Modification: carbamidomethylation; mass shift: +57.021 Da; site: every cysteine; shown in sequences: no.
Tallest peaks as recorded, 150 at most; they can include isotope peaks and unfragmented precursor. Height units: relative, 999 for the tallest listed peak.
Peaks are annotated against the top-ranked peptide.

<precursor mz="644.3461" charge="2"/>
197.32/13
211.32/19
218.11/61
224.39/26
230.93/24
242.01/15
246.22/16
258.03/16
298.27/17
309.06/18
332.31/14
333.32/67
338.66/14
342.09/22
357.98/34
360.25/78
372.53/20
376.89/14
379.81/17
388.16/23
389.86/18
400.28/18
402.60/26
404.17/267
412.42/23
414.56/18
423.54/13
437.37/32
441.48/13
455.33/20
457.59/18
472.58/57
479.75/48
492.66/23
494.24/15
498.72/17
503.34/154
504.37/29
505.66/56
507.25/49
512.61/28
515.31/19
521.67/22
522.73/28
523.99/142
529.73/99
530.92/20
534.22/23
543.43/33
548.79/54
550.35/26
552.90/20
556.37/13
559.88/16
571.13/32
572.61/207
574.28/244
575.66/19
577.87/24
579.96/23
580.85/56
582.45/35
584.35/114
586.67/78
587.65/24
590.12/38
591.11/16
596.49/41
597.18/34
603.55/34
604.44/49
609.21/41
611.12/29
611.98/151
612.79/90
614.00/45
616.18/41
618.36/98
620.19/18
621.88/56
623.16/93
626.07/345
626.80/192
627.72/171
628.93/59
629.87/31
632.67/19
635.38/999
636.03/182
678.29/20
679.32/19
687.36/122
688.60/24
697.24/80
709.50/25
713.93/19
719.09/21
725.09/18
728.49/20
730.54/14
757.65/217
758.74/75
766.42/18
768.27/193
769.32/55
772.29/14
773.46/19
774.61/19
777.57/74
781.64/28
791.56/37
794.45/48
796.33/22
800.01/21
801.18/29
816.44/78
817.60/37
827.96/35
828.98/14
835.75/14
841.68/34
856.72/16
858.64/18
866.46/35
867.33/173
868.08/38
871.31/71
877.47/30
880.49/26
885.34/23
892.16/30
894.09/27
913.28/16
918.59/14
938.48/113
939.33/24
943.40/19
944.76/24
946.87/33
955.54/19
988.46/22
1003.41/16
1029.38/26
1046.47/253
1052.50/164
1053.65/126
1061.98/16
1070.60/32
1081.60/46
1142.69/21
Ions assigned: [(218.11, "y2+"), (404.17, "y4+"), (503.34, "y5+"), (504.37, "y5+ isotope"), (523.99, "y10++"), (574.28, "y6+"), (584.35, "b5-NH3+"), (635.38, "parent-H2O++"), (687.36, "y7+"), (697.24, "b6-NH3+"), (768.27, "b7-NH3+"), (769.32, "b7-NH3+ isotope"), (816.44, "y8+"), (817.60, "y8+ isotope"), (866.46, "b8-H2O+"), (867.33, "b8-NH3+"), (938.48, "b9-NH3+"), (939.33, "b9-NH3+ isotope"), (1046.47, "y10+"), (1052.50, "b10-H2O+"), (1053.65, "b10-H2O+ isotope"), (1070.60, "b10+")]
Call: QITEELAVADAK
Confidence: 99%
Explained intensity: 40%
Taxon: Trypanosoma brucei
Neutral mass: 1286.678 Da

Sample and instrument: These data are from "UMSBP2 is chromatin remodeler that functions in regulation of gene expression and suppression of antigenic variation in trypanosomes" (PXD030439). The sample analysed here came from Trypanosoma brucei. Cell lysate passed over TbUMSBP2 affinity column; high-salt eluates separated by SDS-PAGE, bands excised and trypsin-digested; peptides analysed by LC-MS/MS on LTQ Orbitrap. Sample conditions: material: cell lysate; treatment: affinity pull-down with TbUMSBP2 bait; extract: high-salt eluate, SDS-PAGE gel band, tryptic digest. The protein sample was treated with trypsin for digestion. Note that the data were acquired on LTQ Orbitrap with CID fragmentation. Expect fragment mass errors of up to 0.5 m/z.